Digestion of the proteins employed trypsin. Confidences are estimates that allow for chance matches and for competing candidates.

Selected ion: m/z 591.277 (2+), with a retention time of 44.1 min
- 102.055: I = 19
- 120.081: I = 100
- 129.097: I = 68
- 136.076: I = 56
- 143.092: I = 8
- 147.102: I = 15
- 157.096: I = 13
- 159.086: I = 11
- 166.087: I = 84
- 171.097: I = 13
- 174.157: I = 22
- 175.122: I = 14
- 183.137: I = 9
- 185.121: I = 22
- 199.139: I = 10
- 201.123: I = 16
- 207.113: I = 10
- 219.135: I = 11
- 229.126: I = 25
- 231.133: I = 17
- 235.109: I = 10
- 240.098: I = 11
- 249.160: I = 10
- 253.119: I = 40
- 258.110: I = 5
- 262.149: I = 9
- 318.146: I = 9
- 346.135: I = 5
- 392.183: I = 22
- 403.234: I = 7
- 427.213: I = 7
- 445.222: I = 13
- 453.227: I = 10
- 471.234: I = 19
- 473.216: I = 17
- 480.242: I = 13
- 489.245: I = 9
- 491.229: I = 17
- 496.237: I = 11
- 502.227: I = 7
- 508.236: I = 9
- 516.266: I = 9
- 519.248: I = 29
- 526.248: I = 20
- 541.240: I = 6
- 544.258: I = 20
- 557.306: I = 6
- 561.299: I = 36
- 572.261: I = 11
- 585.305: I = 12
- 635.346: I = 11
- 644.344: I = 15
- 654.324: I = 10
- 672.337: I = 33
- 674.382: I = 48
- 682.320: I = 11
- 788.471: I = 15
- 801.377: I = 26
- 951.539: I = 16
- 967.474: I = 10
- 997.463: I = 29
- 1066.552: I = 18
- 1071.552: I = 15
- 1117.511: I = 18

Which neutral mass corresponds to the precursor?
By the relation M = (m/z − 1.00728) × 2, M is 1180.539 Da.

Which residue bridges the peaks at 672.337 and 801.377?
They sit 129.040 apart, and that matches glutamate (E) (residue mass 129.043).

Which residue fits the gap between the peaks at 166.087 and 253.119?
Here the gap is 87.032, a match for serine (S) with its residue mass of 87.032.

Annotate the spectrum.
166.087	y1 +F
253.119	y2 +S
997.463	y9
502.227	b5
672.337	b7 +GI
801.377	b8 +E
235.109	y2-18
541.240	b6-18
654.324	b7-18
157.096	a2
644.344	a7
318.146	int GPY
585.305	int PGPYGI
102.055	E immonium
120.081	F immonium
136.076	Y immonium

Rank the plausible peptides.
{"SPGPYGIEQSF": "near certain"}